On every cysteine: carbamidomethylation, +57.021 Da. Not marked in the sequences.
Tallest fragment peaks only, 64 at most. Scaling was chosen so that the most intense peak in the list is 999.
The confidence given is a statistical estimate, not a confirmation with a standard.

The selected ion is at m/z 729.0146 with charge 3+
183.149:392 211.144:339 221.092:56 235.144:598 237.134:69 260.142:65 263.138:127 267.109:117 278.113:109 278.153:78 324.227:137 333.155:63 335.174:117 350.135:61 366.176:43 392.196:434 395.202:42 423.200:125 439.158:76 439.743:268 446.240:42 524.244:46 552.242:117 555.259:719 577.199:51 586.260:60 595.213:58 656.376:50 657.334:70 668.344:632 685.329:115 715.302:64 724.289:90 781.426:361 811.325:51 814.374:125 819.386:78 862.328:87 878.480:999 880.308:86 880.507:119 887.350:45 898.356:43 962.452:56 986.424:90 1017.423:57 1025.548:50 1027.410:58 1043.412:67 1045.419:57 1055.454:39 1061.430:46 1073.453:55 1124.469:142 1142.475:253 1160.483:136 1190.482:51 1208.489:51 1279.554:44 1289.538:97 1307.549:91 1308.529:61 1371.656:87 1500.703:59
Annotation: y2 +MK at 278.153 | y3 +G at 335.174 | y4 +G at 392.196 | y5 +Y at 555.259 | y6 +I at 668.344 | y7 +L at 781.426 | y8 +P at 878.480 | y8++ at 439.743 | y9 +F at 1025.548 | y13 at 1371.656 | y14 +E at 1500.703 | y15++ +H at 819.386 | b2 +VY at 263.138 | b6 at 685.329 | b7 +E at 814.374 | b9 +GD at 986.424 | b10 +S at 1073.453 | b11 +S at 1160.483 | b12 +F at 1307.549 | y2-H2O at 260.142 | b11-H2O at 1142.475 | b12-H2O at 1289.538 | a2 at 235.144 | a6 at 657.334 | a12 at 1279.554 | int(PL-CO) at 183.149 | int(PL) at 211.144 | int(YG) at 221.092 | int(VH) at 237.134 | int(HE) at 267.109 | int(YGG) at 278.113 | int(PLI) at 324.227 | int(YGE) at 350.135 | int(EVH) at 366.176 | int(GEVH) at 423.200 | int(HEGD) at 439.158
Interpretation: VYGEVHEGDSSFPLIYGGMK (confidence 99%)
Precursor error: +1.0 ppm; Matched intensity: 80%; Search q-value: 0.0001; Protein match: Uncharacterized protein (DPMN_031324, A0A9D4RH80); Protein positions: 330-349; Precursor neutral mass: 2184.022 Da; Residues the ladder does not order: V1-Y2, G3-V5, G8-D9, M19-K20

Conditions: The biological material was derived from Dreissena polymorpha. The proteins were cleaved with trypsin. The mass spectrometer used for acquisition was Q Exactive HF.